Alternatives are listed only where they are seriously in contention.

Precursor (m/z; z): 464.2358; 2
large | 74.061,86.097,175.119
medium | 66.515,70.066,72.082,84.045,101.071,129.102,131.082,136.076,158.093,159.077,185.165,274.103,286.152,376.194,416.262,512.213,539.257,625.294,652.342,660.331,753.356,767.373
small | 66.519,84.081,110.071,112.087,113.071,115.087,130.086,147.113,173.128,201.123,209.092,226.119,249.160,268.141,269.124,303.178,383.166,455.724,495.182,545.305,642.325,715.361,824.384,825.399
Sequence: (pyro)-QRDELQR (99%)
Calculated monoisotopic mass: 926.4570 Da
Mass error: +0.1 ppm
Bond coverage: 5 of 6
Protein's organism: Giardia intestinalis
Observed mass: 926.457 Da
Order not fixed by the main ion series: Q1-R2
Fragment matches:
a1	84.045
immonium L/I	86.097
immonium Q	101.071
immonium R-NH3	112.087
y1-NH3	158.093
y1	175.119
b2	268.141
y2-NH3	286.152
y2	303.178
b3	383.166
y3	416.262
parent-NH3²⁺	455.724
b4-NH3	495.182
b4	512.213
y4	545.305
b5	625.294
y5-H2O	642.325
y5	660.331
b6	753.356

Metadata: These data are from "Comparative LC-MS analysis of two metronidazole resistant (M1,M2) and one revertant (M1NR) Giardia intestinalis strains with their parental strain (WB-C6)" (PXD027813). The material is from Giardia lamblia ATCC 50803. Proteomic comparison of two UV-mutagenesis-derived, in vitro selected metronidazole-resistant Giardia intestinalis lines (M1, M2) and a spontaneous sensitive revertant (M1NR) with their parental line WB-C6, to find changes underlying metronidazole resistance. Four replicates per line were grown without metronidazole; M1 was also grown with 20 µM metronidazole. Trophozoites grown to 80% confluence in TYI-S-33, PBS-washed pellets lysed in octyl glucopyranoside/6 M urea, reduced, alkylated, on-filter trypsin digest; label-free 150 min C18 reversed-phase gradient on Q Exactive Plus Orbitrap. Recorded for this sample: material: trophozoite cells; medium: TYI-S-33; strain: WB-C6; genotype: parental, metronidazole sensitive. The protease used was trypsin. Note that the data were acquired on Q Exactive Plus with HCD fragmentation.